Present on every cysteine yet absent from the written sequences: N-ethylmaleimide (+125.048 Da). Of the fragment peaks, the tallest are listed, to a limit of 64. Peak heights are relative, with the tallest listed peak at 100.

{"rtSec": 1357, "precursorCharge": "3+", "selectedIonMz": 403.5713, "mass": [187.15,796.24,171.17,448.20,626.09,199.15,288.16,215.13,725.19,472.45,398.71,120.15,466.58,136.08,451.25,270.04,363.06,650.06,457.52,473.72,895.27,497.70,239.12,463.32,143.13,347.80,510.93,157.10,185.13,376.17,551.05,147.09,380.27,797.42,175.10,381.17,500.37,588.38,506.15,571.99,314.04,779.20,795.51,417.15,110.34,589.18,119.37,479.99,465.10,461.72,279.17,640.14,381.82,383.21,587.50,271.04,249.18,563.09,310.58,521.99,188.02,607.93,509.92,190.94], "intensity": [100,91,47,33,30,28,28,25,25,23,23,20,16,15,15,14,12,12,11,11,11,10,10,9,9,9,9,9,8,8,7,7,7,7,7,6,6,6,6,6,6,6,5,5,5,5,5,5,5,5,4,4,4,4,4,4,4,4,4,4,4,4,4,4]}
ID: TIVVAVENHVK, 0.99
PTMs: none; Theoretical neutral mass: 1207.6925 Da; Precursor mass error: -0.3 ppm; Intensity explained: 48%; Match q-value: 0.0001
Matched peaks: 147.09 is y1+ | 187.15 is a2+ | 215.13 is b2+ | 314.04 is b3+ | 347.80 is b7-H2O++ | 363.06 is y6++ | 383.21 is y3+ | 398.71 is y7++ | 448.20 is y8++ | 473.72 is b9-NH3++ or b9-H2O++ | 497.70 is y9++ | 626.09 is y5+ | 725.19 is y6+ | 796.24 is y7+ | 797.42 is y7+ 13C | 895.27 is y8+

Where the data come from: Protein cleavage by trypsin. The measurements used Orbitrap Fusion Lumos as the mass spectrometer and HCD for fragmentation. Fragments were measured at unit resolution, so match them within 0.5 m/z.